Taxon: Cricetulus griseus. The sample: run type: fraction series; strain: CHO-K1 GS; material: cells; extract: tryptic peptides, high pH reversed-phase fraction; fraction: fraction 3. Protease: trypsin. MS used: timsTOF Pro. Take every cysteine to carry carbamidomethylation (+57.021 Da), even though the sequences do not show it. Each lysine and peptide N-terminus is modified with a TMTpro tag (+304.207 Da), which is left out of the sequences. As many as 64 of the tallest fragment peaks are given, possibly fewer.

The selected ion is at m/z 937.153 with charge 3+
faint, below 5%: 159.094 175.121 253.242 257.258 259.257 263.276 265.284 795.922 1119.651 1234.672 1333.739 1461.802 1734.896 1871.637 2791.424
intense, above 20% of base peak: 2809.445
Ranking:
1) VRFPLSDDVQEGSWTASVLDQR	high, 90%
Elemental formula: C117[13C]7H194N32[15N]2O40 | Matched intensity: 82% | Cleavages seen: 7 of 21 | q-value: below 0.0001 | Protein match: Protein-glutamine gamma-glutamyltransferase 2 (Tgm2, G3GXZ0) | Order taken from the database: V1-D7, G12-S13, W14-Q21
Peak annotations: 159.094 is imm W, 175.121 is y1, 795.922 is b11++, 1119.651 is b7, 1234.672 is b8, 1333.739 is b9, 1461.802 is b10, 1734.896 is b13, 2809.445 is precursor